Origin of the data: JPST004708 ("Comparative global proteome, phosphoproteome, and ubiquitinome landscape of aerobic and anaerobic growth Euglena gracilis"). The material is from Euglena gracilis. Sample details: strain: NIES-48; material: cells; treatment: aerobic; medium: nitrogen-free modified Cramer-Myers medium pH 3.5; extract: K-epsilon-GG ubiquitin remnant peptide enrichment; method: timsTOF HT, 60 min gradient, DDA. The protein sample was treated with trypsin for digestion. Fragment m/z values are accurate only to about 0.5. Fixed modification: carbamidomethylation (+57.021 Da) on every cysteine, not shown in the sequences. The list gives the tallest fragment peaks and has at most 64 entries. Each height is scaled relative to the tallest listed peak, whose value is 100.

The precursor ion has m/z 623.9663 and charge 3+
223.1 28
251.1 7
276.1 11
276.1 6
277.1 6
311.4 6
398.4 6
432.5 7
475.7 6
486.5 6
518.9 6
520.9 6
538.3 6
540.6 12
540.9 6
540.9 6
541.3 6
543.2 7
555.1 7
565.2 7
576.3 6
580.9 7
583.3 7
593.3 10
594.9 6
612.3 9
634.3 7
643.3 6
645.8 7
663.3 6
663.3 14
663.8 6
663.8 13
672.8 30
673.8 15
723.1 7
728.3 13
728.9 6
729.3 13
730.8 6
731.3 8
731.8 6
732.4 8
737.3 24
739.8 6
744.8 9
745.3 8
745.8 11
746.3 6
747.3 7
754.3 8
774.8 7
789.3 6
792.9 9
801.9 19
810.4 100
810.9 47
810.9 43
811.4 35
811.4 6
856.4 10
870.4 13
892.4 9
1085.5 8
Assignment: SYFQFLSHINHSNYL 0.98
Mods: none
Calculated monoisotopic mass: 1868.8846 Da
Intensity explained: 34%
Cleavages seen: 7 of 14
Neutral mass: 1868.877 Da
Order not shown by the fragments: F5-I9, N10-S12, N13-Y14
Fragment matches:
y13++: 810.4
y11++: 672.8
a2: 223.1
y12++: 737.3
b14++: 870.4
y6-H2O: 729.3
y11-H2O++: 663.8
b7-NH3: 856.4
y14++: 892.4
b12++: 731.3
b2: 251.1
y6: 747.3